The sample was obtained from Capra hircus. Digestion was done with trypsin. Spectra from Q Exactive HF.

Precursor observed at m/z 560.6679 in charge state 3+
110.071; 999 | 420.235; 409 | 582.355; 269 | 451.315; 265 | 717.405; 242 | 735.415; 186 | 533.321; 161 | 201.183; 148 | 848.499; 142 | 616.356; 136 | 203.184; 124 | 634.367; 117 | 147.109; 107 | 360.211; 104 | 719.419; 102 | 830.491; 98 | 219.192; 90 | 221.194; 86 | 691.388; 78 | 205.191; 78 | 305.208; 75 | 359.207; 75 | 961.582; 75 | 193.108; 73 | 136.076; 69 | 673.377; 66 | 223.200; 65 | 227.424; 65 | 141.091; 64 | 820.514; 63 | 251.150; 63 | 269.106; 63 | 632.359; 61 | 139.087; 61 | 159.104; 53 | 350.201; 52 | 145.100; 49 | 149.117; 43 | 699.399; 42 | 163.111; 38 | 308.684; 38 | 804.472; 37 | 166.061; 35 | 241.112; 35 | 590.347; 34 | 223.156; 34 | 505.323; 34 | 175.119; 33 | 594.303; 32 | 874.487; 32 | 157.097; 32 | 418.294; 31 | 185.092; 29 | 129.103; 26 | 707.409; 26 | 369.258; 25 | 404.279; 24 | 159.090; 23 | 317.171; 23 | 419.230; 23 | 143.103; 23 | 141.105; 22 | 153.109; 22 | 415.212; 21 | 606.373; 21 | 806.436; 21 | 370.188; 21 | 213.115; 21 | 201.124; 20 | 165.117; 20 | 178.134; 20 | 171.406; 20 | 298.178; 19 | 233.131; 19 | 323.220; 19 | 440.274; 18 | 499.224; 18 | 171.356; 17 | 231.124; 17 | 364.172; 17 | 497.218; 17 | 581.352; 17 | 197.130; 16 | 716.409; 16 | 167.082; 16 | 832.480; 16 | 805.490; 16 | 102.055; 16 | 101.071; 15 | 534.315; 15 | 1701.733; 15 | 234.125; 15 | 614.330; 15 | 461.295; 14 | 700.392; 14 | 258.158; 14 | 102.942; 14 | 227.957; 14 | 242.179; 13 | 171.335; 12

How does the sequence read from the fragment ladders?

Precursor record: m/z 560.6679 | charge 3+ | neutral mass 1678.982 Da.

From the C-terminus, the y series, with water plus one proton (19.018) as its origin:
y1 451.315: +432.297 = K(+304.21)
y2 582.355: +131.040 = M
y3 719.419: +137.064 = H
Step from the last y ion to MH+: 960.57 = an open gap

b ions read from the N-terminal end; the starting point is a proton (1.007):
b1 420.235: +419.228 = D with the terminal +304.21
b2 533.321: +113.086 = L/I
b3 634.367: +101.046 = T
b4 735.415: +101.048 = T
b5 848.499: +113.084 = L/I
b6 961.582: +113.083 = L/I
Remainder from the last b ion to MH+ minus water: 700.40 = an open gap

Result: (itraq8)-DLTTLLHMK(itraq8), 1678.990 Da (calculated). The mass differences alone cannot distinguish L from I.

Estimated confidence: confident
Assigned peaks:
mz,ion
110.071,immonium H
223.156,internal-LH-CO
241.112,internal-HM-CO
251.150,internal-LH
269.106,internal-HM
360.211,y3++
420.235,b1
451.315,y1
505.323,a2
533.321,b2
582.355,y2
606.373,a3
616.356,b3-H2O
634.367,b3
717.405,b4-H2O
719.419,y3
735.415,b4
830.491,b5-H2O
848.499,b5
961.582,b6